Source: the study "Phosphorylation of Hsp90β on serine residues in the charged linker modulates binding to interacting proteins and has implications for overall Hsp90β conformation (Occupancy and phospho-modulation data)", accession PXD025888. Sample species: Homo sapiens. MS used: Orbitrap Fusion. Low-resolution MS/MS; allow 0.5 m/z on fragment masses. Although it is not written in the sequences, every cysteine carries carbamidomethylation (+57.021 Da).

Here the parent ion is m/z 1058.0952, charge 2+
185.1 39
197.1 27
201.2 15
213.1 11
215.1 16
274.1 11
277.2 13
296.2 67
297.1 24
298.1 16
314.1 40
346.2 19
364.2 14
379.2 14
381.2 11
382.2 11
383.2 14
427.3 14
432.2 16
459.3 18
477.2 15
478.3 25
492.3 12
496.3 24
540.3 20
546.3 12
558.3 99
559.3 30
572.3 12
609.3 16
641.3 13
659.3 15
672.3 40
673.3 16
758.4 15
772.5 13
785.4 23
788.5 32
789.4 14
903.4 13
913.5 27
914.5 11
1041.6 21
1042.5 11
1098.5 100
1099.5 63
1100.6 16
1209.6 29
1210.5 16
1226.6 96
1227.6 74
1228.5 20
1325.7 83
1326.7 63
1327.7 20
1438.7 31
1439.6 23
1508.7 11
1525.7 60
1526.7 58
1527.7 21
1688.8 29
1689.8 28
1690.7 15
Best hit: ITVLYSLVQGQQLNPYLR(+10.01)
How sure: 0.99
PTMs: a heavy SILAC label on R18
Mass error: -0.2 ppm
Intensity explained: 74%
Bond coverage: 15 of 17
Protein: Ubiquitin-protein ligase E3A (UBE3A, Q05086)
Organism: Homo sapiens
Observed mass: 2114.176 Da
Order not fixed by the main ion series: I1-T2, P15-Y16
Assignments: 185.1 is y1 +R(+10.01) | 298.1 is y2 +L | 558.3 is y4 +PY | 672.3 is y5 +N | 785.4 is y6 +L | 913.5 is y7 +Q | 1041.6 is y8 +Q | 1098.5 is y9 +G | 1226.6 is y10 +Q | 1325.7 is y11 +V | 1438.7 is y12 +L | 1525.7 is y13 +S | 1688.8 is y14 +Y | 215.1 is b2 +IT | 314.1 is b3 +V | 427.3 is b4 +L | 540.3 is y4-H2O | 1209.6 is y10-NH3 | 1508.7 is y13-NH3 | 197.1 is b2-H2O | 296.2 is b3-H2O | 572.3 is b5-H2O | 659.3 is b6-H2O | 772.5 is b7-H2O | 559.3 is y4 13C | 673.3 is y5 13C | 914.5 is y7 13C | 1042.5 is y8 13C | 1099.5 is y9 13C | 1210.5 is y10-NH3 13C | 1227.6 is y10 13C | 1326.7 is y11 13C | 1439.6 is y12 13C | 1526.7 is y13 13C | 1689.8 is y14 13C